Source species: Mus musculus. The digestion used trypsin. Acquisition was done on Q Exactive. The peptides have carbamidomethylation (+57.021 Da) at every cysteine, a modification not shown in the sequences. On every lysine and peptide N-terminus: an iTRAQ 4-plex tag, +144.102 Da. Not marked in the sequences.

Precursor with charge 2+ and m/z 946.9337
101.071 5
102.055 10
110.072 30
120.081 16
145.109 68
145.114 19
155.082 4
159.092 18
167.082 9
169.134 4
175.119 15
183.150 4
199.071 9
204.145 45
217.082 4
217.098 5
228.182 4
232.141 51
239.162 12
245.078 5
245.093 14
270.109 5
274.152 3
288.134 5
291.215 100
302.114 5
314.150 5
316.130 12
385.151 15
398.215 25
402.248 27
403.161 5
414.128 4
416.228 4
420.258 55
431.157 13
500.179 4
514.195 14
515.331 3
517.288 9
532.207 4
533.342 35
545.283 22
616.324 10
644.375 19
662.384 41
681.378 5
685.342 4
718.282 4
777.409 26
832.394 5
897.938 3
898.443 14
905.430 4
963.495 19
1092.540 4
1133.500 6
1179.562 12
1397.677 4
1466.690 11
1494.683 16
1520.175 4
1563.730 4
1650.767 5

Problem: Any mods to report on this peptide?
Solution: Yes. Present: phosphorylation on S3.

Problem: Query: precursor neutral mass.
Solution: Applying (m/z − 1.00728) × 2 yields 1891.853 Da.

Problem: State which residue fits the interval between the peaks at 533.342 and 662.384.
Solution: Delta = 129.042; match: glutamate (E) (residue mass 129.043).

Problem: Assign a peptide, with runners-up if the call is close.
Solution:
#1 SPS[Phospho]FASEWDEIEK (confidence 0.98)

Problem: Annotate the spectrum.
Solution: 291.215: y1 +K, 420.258: y2 +E, 533.342: y3 +I, 662.384: y4 +E, 777.409: y5 +D, 963.495: y6 +W, 1092.540: y7 +E, 1179.562: y8 +S, 1397.677: y10 +FA, 232.141: b1 +S, 402.248: y2-H2O, 515.331: y3-H2O, 644.375: y4-H2O, 1466.690: y11-H3PO4, 1563.730: y12-H3PO4, 398.215: b3-H3PO4, 545.283: b4-H3PO4, 616.324: b5-H3PO4, 832.394: b7-H3PO4, 1133.500: b9-H3PO4, 204.145: a1, 897.938: prec-H3PO4++, 199.071: int. SE-H2O, 217.082: int. SE, 245.078: int. DE, 288.134: int. EW-CO, 302.114: int. WD, 316.130: int. EW, 385.151: int. SEW-H2O, 403.161: int. SEW, 431.157: int. EWD, 102.055: immonium E, 120.081: immonium F, 159.092: immonium W, 145.109: intact tag

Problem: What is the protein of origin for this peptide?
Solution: Ankyrin repeat and SAM domain-containing protein 1A (Anks1a, P59672), residues 677 to 689 (shared; other genes: 2).

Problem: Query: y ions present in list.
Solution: y1, y2, y3, y4, y5, y6, y7, y8 and y10.

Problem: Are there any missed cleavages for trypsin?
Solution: No missed sites.